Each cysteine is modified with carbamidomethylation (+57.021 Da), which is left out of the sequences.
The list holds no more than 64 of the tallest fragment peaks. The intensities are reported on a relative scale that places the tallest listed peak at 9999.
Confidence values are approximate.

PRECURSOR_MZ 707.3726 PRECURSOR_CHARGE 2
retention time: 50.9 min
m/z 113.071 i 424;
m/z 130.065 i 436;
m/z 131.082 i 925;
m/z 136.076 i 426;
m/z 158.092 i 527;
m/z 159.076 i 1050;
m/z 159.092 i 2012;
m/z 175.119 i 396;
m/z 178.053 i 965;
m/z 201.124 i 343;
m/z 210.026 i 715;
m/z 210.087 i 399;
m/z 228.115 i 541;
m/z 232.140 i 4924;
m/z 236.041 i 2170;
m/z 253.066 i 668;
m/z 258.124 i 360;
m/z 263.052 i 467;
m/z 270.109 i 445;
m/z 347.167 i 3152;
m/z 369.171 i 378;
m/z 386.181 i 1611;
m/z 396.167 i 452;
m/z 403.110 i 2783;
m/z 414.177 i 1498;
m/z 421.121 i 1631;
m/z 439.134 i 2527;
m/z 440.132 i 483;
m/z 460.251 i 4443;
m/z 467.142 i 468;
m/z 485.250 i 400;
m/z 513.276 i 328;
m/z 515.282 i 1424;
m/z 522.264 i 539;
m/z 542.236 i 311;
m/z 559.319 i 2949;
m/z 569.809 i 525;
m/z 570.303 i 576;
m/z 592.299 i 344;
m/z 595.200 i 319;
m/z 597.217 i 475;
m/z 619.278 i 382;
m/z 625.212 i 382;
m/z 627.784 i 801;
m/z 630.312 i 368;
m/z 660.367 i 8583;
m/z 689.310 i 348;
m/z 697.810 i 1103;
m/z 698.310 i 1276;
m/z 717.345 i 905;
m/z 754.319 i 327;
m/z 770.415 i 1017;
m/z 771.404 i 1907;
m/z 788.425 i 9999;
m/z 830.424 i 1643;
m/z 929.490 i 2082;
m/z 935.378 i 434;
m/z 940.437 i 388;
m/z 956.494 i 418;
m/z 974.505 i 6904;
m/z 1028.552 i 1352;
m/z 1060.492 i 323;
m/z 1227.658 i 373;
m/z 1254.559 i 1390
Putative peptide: WAQVVLSDPEAAK
Certainty: almost certain
Molecular formula: C64H100N16O20 | Mass error: +0.5 ppm | Intensity explained: 16% | Organism: Rattus norvegicus | Neutral mass: 1412.731 Da | Stretches of unproven order: P9-K13
Interpreted peaks: {"515.282": "y5", "630.312": "y6", "717.345": "y7", "830.424": "y8", "929.490": "y9", "1028.552": "y10", "1227.658": "y12", "258.124": "b2", "386.181": "b3", "485.250": "b4", "201.124": "y2-NH3", "569.809": "y11-H2O++", "570.303": "y11-NH3++", "159.092": "immonium W"}

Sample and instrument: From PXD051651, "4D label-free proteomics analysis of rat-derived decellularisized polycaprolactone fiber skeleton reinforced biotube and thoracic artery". Sample from Rattus norvegicus. Sample conditions: material: decellularized polycaprolactone fiber reinforced biotube. Digested with trypsin. Spectra were acquired by HCD fragmentation; the instrument was Orbitrap Fusion.